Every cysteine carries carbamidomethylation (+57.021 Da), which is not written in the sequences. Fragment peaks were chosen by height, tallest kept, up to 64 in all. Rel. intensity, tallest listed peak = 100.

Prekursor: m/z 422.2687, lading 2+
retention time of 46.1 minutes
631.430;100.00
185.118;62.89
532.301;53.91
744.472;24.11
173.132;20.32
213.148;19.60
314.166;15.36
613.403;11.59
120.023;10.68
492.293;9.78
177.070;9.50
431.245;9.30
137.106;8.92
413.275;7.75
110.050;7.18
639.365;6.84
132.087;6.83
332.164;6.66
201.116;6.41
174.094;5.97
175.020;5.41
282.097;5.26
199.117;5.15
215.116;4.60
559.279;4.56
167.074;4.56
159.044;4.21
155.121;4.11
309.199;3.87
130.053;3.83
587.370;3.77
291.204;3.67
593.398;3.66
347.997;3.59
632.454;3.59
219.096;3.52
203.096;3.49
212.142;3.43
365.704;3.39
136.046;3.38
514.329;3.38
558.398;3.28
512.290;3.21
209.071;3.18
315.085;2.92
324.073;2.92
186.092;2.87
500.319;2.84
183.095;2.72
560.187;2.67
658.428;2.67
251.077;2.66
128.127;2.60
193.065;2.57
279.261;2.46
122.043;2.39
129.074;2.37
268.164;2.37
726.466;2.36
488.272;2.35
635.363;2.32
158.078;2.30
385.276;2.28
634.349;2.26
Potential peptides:
* VLVTVFR(+10.01) [high, 98%]
Error: -3.0 ppm; Bond coverage: 3 of 6; From protein: Elongator complex protein 1 (ELP1, O95163); Residues: 399-405; Protein's organism: Homo sapiens; Stretches of unproven order: L2-V3, V5-R7
Interpreted peaks: 385.276 (a4); 413.275 (b4); 532.301 (y4); 726.466 (y6-H2O); 744.472 (y6)

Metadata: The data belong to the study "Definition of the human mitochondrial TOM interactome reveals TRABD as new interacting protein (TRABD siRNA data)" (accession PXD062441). The sample analysed here came from Homo sapiens. The study maps the human mitochondrial TOM complex interactome and identifies TRABD as a new interactor. In this dataset, HEK293 cells were treated with TRABD siRNA or non-targeting siRNA, SILAC labelled, and lysates were mixed to measure the effect of TRABD knockdown on the cellular proteome, in four biological replicates with a label switch. Conditions of this sample: strain: HEK293 Flp-In T-REx; material: whole cell lysate; medium: SILAC DMEM high glucose with 10% dialyzed FBS; time: 72 h after siRNA transfection; silac mix: TRABD siRNA versus non-targeting siRNA. Proteins were proteolysed with trypsin. Acquisition: HCD on Orbitrap Ascend.